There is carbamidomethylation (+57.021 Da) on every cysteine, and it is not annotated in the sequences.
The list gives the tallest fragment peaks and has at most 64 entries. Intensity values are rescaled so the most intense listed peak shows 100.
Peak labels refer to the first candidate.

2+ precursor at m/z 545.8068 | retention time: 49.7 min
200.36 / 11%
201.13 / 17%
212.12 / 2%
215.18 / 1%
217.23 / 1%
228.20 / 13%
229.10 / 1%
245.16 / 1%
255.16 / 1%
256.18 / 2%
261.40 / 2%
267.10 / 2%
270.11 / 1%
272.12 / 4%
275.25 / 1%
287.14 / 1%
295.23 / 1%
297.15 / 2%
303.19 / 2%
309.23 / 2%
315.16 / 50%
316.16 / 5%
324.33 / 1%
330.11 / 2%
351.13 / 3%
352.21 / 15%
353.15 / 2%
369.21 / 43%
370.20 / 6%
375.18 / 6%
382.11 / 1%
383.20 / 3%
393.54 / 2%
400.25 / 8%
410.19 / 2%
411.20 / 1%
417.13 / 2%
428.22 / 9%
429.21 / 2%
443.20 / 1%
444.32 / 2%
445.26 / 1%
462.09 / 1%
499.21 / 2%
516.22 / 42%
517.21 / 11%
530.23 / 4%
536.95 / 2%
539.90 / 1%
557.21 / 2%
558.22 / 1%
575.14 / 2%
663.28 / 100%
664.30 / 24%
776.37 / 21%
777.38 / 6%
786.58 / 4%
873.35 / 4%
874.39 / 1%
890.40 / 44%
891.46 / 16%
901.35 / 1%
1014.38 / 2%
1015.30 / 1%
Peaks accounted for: y2 +PR (272.12) | y3 +P (369.21) | y4 +F (516.22) | y5 +F (663.28) | y6 +I (776.37) | y7 +N (890.40) | b2 +SI (201.13) | b3 +N (315.16) | b4 +I (428.22) | y3-H2O (351.13) | y3-NH3 (352.21) | y4-NH3 (499.21) | y7-NH3 (873.35) | b3-H2O (297.15) | b5-H2O (557.21) | a4 (400.25) | y3-NH3+i (353.15) | y3+i (370.20) | b4+i (429.21) | y4+i (517.21) | y5+i (664.30) | y6+i (777.38) | y7-NH3+i (874.39) | y7+i (891.46)
Assignment: SINIFFPPR, very strong, 99%
Formula: C53H79N13O12
Calculated monoisotopic mass: 1089.5971 Da
Error: +1.8 ppm
Protein: H2HPP isomerase (bacB, P39639)
Taxon: Bacillus subtilis
Neutral mass: 1089.599 Da

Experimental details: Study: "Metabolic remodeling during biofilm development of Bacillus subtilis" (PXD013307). The specimen is from Bacillus subtilis subsp. subtilis NCIB 3610 = ATCC 6051 = DSM 10. Protease used: trypsin. The peptide ions were fragmented by HCD. The fragment scans are low resolution (about ±0.5 m/z).